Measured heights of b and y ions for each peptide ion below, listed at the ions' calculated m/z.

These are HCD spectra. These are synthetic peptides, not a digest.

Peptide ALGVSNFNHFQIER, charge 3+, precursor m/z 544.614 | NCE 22
peak_mz=185.128 rel_int=17 ion=b2
peak_mz=242.150 rel_int=4 ion=b3
peak_mz=341.218 rel_int=3 ion=b4
peak_mz=545.775 rel_int=1 ion=y8 2+
peak_mz=602.797 rel_int=3 ion=y9 2+
peak_mz=646.313 rel_int=29 ion=y10 2+
peak_mz=695.847 rel_int=5 ion=y11 2+
peak_mz=724.357 rel_int=100 ion=y12 2+
peak_mz=780.900 rel_int=2 ion=y13 2+

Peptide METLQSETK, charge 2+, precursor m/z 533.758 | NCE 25
peak_mz=147.113 rel_int=4 ion=y1
peak_mz=248.160 rel_int=11 ion=y2
peak_mz=261.090 rel_int=79 ion=b2
peak_mz=362.138 rel_int=18 ion=b3
peak_mz=377.203 rel_int=3 ion=y3
peak_mz=403.716 rel_int=6 ion=y7 2+
peak_mz=464.235 rel_int=20 ion=y4
peak_mz=468.238 rel_int=2 ion=y8 2+
peak_mz=475.222 rel_int=3 ion=b4
peak_mz=592.294 rel_int=25 ion=y5
peak_mz=603.281 rel_int=2 ion=b5
peak_mz=705.378 rel_int=21 ion=y6
peak_mz=806.425 rel_int=100 ion=y7
peak_mz=935.468 rel_int=25 ion=y8

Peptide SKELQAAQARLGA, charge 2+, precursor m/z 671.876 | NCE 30
peak_mz=216.134 rel_int=52 ion=b2
peak_mz=260.160 rel_int=2 ion=y3
peak_mz=345.177 rel_int=41 ion=b3
peak_mz=416.262 rel_int=13 ion=y4
peak_mz=458.261 rel_int=28 ion=b4
peak_mz=487.299 rel_int=21 ion=y5
peak_mz=542.299 rel_int=20 ion=b10 2+
peak_mz=586.320 rel_int=13 ion=b5
peak_mz=598.841 rel_int=12 ion=b11 2+
peak_mz=615.357 rel_int=26 ion=y6
peak_mz=627.352 rel_int=9 ion=b12 2+
peak_mz=628.359 rel_int=11 ion=y12 2+
peak_mz=657.357 rel_int=10 ion=b6
peak_mz=686.394 rel_int=61 ion=y7
peak_mz=728.394 rel_int=8 ion=b7
peak_mz=757.432 rel_int=100 ion=y8
peak_mz=856.452 rel_int=4 ion=b8
peak_mz=885.490 rel_int=84 ion=y9
peak_mz=927.489 rel_int=3 ion=b9
peak_mz=998.574 rel_int=65 ion=y10
peak_mz=1127.617 rel_int=67 ion=y11

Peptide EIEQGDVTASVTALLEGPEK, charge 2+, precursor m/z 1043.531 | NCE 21
peak_mz=243.134 rel_int=7 ion=b2
peak_mz=372.177 rel_int=11 ion=b3
peak_mz=373.208 rel_int=7 ion=y3
peak_mz=430.230 rel_int=41 ion=y4
peak_mz=500.235 rel_int=15 ion=b4
peak_mz=557.257 rel_int=7 ion=b5
peak_mz=559.272 rel_int=26 ion=y5
peak_mz=672.356 rel_int=22 ion=y6
peak_mz=771.352 rel_int=48 ion=b7
peak_mz=785.440 rel_int=22 ion=y7
peak_mz=856.477 rel_int=15 ion=y8
peak_mz=857.947 rel_int=41 ion=y17 2+
peak_mz=872.400 rel_int=19 ion=b8
peak_mz=922.468 rel_int=44 ion=y18 2+
peak_mz=943.437 rel_int=19 ion=b9
peak_mz=957.525 rel_int=52 ion=y9
peak_mz=1030.469 rel_int=7 ion=b10
peak_mz=1056.594 rel_int=22 ion=y10
peak_mz=1129.537 rel_int=7 ion=b11
peak_mz=1143.626 rel_int=67 ion=y11
peak_mz=1214.663 rel_int=52 ion=y12
peak_mz=1230.585 rel_int=7 ion=b12
peak_mz=1315.710 rel_int=100 ion=y13
peak_mz=1414.779 rel_int=30 ion=y14
peak_mz=1529.806 rel_int=11 ion=y15
peak_mz=1586.827 rel_int=33 ion=y16
peak_mz=1656.833 rel_int=11 ion=b16
peak_mz=1714.886 rel_int=7 ion=y17

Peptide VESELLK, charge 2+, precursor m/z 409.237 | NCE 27
peak_mz=147.113 rel_int=8 ion=y1
peak_mz=229.118 rel_int=34 ion=b2
peak_mz=260.197 rel_int=14 ion=y2
peak_mz=373.281 rel_int=10 ion=y3
peak_mz=502.324 rel_int=3 ion=y4
peak_mz=589.356 rel_int=100 ion=y5
peak_mz=718.398 rel_int=79 ion=y6

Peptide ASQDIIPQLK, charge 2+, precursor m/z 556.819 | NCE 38
peak_mz=147.113 rel_int=6 ion=y1
peak_mz=159.076 rel_int=6 ion=b2
peak_mz=260.197 rel_int=15 ion=y2
peak_mz=388.255 rel_int=5 ion=y3
peak_mz=402.162 rel_int=9 ion=b4
peak_mz=485.308 rel_int=100 ion=y4
peak_mz=515.246 rel_int=2 ion=b5
peak_mz=598.392 rel_int=17 ion=y5
peak_mz=711.476 rel_int=5 ion=y6
peak_mz=826.503 rel_int=10 ion=y7

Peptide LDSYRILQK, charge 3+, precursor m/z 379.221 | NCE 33
peak_mz=138.089 rel_int=2 ion=y2 2+
peak_mz=147.113 rel_int=88 ion=y1
peak_mz=229.118 rel_int=15 ion=b2
peak_mz=275.171 rel_int=17 ion=y2
peak_mz=318.161 rel_int=4 ion=b5 2+
peak_mz=329.224 rel_int=3 ion=y5 2+
peak_mz=388.255 rel_int=10 ion=y3
peak_mz=410.756 rel_int=6 ion=y6 2+
peak_mz=454.272 rel_int=39 ion=y7 2+
peak_mz=501.340 rel_int=4 ion=y4
peak_mz=511.785 rel_int=47 ion=y8 2+
peak_mz=635.315 rel_int=81 ion=b5
peak_mz=657.441 rel_int=17 ion=y5
peak_mz=748.399 rel_int=100 ion=b6
peak_mz=820.504 rel_int=15 ion=y6
peak_mz=907.536 rel_int=3 ion=y7

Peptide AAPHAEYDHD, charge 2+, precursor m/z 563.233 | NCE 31
peak_mz=143.081 rel_int=4 ion=b2
peak_mz=240.134 rel_int=1 ion=b3
peak_mz=271.104 rel_int=14 ion=y2
peak_mz=377.193 rel_int=3 ion=b4
peak_mz=386.131 rel_int=3 ion=y3
peak_mz=443.670 rel_int=38 ion=y7 2+
peak_mz=448.230 rel_int=3 ion=b5
peak_mz=492.196 rel_int=100 ion=y8 2+
peak_mz=496.715 rel_int=3 ion=b9 2+
peak_mz=527.715 rel_int=6 ion=y9 2+
peak_mz=549.194 rel_int=5 ion=y4
peak_mz=678.237 rel_int=7 ion=y5
peak_mz=749.274 rel_int=30 ion=y6
peak_mz=855.363 rel_int=5 ion=b8
peak_mz=886.333 rel_int=11 ion=y7
peak_mz=983.385 rel_int=9 ion=y8

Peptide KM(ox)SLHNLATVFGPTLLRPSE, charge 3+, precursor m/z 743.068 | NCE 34
peak_mz=148.060 rel_int=53 ion=y1
peak_mz=235.092 rel_int=11 ion=y2
peak_mz=307.160 rel_int=19 ion=b5 2+
peak_mz=332.145 rel_int=16 ion=y3
peak_mz=364.181 rel_int=89 ion=b6 2+
peak_mz=420.723 rel_int=56 ion=b7 2+
peak_mz=456.242 rel_int=56 ion=b8 2+
peak_mz=456.761 rel_int=54 ion=y8 2+
peak_mz=476.254 rel_int=5 ion=b4
peak_mz=488.246 rel_int=20 ion=y4
peak_mz=506.766 rel_int=47 ion=b9 2+
peak_mz=556.300 rel_int=12 ion=b10 2+
peak_mz=601.330 rel_int=41 ion=y5
peak_mz=613.313 rel_int=15 ion=b5
peak_mz=629.834 rel_int=7 ion=b11 2+
peak_mz=714.414 rel_int=33 ion=y6
peak_mz=727.356 rel_int=12 ion=b6
peak_mz=815.462 rel_int=32 ion=y7
peak_mz=840.440 rel_int=10 ion=b7
peak_mz=911.477 rel_int=7 ion=b8
peak_mz=912.515 rel_int=96 ion=y8
peak_mz=969.536 rel_int=100 ion=y9
peak_mz=976.534 rel_int=14 ion=y18 2+
peak_mz=1012.524 rel_int=6 ion=b9
peak_mz=1111.593 rel_int=9 ion=b10
peak_mz=1116.605 rel_int=68 ion=y10
peak_mz=1215.673 rel_int=9 ion=y11
peak_mz=1316.721 rel_int=12 ion=y12

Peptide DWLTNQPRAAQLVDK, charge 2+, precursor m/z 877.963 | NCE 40
peak_mz=147.113 rel_int=43 ion=y1
peak_mz=262.140 rel_int=54 ion=y2
peak_mz=302.114 rel_int=100 ion=b2
peak_mz=361.208 rel_int=12 ion=y3
peak_mz=415.198 rel_int=12 ion=b3
peak_mz=474.292 rel_int=6 ion=y4
peak_mz=516.245 rel_int=6 ion=b4
peak_mz=620.344 rel_int=3 ion=y11 2+
peak_mz=630.288 rel_int=3 ion=b5
peak_mz=758.347 rel_int=3 ion=b6
peak_mz=997.579 rel_int=19 ion=y9
peak_mz=1153.575 rel_int=3 ion=b10
peak_mz=1239.680 rel_int=7 ion=y11
peak_mz=1281.633 rel_int=10 ion=b11
peak_mz=1340.728 rel_int=9 ion=y12
peak_mz=1453.812 rel_int=3 ion=y13

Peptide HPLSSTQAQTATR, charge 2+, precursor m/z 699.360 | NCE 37
peak_mz=175.119 rel_int=16 ion=y1
peak_mz=235.119 rel_int=90 ion=b2
peak_mz=276.167 rel_int=3 ion=y2
peak_mz=347.204 rel_int=4 ion=y3
peak_mz=348.203 rel_int=4 ion=b3
peak_mz=435.235 rel_int=1 ion=b4
peak_mz=448.251 rel_int=7 ion=y4
peak_mz=576.310 rel_int=7 ion=y5
peak_mz=630.831 rel_int=5 ion=y12 2+
peak_mz=647.347 rel_int=15 ion=y6
peak_mz=775.406 rel_int=13 ion=y7
peak_mz=822.410 rel_int=1 ion=b8
peak_mz=876.453 rel_int=13 ion=y8
peak_mz=963.485 rel_int=23 ion=y9
peak_mz=1050.517 rel_int=100 ion=y10
peak_mz=1051.517 rel_int=45 ion=b10
peak_mz=1163.601 rel_int=51 ion=y11
peak_mz=1260.654 rel_int=48 ion=y12

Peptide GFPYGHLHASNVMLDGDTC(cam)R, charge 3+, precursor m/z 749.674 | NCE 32
peak_mz=175.119 rel_int=20 ion=y1
peak_mz=205.097 rel_int=13 ion=b2
peak_mz=335.150 rel_int=3 ion=y2
peak_mz=436.197 rel_int=34 ion=y3
peak_mz=534.257 rel_int=5 ion=b10 2+
peak_mz=591.278 rel_int=32 ion=b11 2+
peak_mz=608.246 rel_int=67 ion=y5
peak_mz=640.812 rel_int=26 ion=b12 2+
peak_mz=706.332 rel_int=10 ion=b13 2+
peak_mz=723.273 rel_int=86 ion=y6
peak_mz=738.322 rel_int=4 ion=y13 2+
peak_mz=794.864 rel_int=11 ion=y14 2+
peak_mz=836.357 rel_int=100 ion=y7
peak_mz=863.393 rel_int=11 ion=y15 2+
peak_mz=891.904 rel_int=14 ion=y16 2+
peak_mz=967.397 rel_int=72 ion=y8
peak_mz=973.436 rel_int=16 ion=y17 2+
peak_mz=980.474 rel_int=4 ion=b9
peak_mz=1021.962 rel_int=50 ion=y18 2+
peak_mz=1066.466 rel_int=14 ion=y9
peak_mz=1067.506 rel_int=10 ion=b10
peak_mz=1180.509 rel_int=5 ion=y10
peak_mz=1181.549 rel_int=10 ion=b11
peak_mz=1267.541 rel_int=11 ion=y11
peak_mz=1338.578 rel_int=11 ion=y12
peak_mz=1475.637 rel_int=14 ion=y13